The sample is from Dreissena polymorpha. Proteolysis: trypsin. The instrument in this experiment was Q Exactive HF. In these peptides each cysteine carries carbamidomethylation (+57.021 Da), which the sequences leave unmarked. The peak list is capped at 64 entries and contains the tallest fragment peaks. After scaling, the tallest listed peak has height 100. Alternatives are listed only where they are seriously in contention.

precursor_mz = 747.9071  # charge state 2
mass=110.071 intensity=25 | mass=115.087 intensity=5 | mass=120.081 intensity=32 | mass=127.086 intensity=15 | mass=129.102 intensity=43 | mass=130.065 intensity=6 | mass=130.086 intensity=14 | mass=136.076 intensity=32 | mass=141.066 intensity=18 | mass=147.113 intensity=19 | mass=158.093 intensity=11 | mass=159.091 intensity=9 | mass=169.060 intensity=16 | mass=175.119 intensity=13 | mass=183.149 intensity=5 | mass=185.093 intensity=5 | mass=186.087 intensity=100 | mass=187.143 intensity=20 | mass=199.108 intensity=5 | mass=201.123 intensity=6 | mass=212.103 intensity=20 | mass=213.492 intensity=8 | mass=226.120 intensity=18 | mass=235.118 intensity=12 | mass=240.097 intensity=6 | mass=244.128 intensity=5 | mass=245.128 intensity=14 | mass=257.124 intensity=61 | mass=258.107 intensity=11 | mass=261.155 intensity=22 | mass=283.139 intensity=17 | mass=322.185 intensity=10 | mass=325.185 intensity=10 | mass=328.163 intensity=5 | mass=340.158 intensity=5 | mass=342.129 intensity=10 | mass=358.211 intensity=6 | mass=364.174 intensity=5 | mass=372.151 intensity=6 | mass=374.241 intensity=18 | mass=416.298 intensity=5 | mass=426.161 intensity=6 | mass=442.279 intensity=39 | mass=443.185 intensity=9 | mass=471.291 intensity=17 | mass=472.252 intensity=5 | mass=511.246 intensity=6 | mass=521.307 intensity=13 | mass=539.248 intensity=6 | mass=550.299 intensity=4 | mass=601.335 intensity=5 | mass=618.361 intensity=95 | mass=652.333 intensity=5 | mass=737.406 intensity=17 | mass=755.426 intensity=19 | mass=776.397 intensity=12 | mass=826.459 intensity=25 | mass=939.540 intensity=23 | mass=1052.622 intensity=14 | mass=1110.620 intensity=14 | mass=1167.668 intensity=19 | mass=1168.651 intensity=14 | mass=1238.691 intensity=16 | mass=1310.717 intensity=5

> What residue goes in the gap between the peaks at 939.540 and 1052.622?
The interval measures 113.082 and matches leucine or isoleucine (L/I), residue mass 113.084.

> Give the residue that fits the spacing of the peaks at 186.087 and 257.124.
The match is alanine (A): gap 71.037, residue mass 71.037.

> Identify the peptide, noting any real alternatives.
ANAADLLAHPFLNK
Probability: 99%
Also possible: none found

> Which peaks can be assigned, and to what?
110.071 → Imm-H
120.081 → Imm-F
129.102 → y_1-H2O
130.086 → y_1-NH3
147.113 → y_1
158.093 → a_2
169.060 → b_2-NH3
186.087 → b_2
235.118 → int(HP)
240.097 → b_3-NH3
244.128 → y_2-NH3
245.128 → int(PF)
257.124 → b_3
258.107 → int(AAD)
261.155 → y_2
322.185 → int(LAH)
328.163 → b_4
358.211 → int(PFL)
372.151 → int(NAAD)
374.241 → y_3
426.161 → b_5-NH3
443.185 → b_5
472.252 → int(PFLN)
521.307 → y_4
539.248 → b_6-NH3
601.335 → y_5-NH3
618.361 → y_5
652.333 → b_7-NH3
755.426 → y_6
826.459 → y_7
939.540 → y_8
1052.622 → y_9
1167.668 → y_10
1238.691 → y_11

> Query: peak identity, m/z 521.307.
m/z 521.307 corresponds to y_4, i.e. the last 4 residues (FLNK), charge 1+.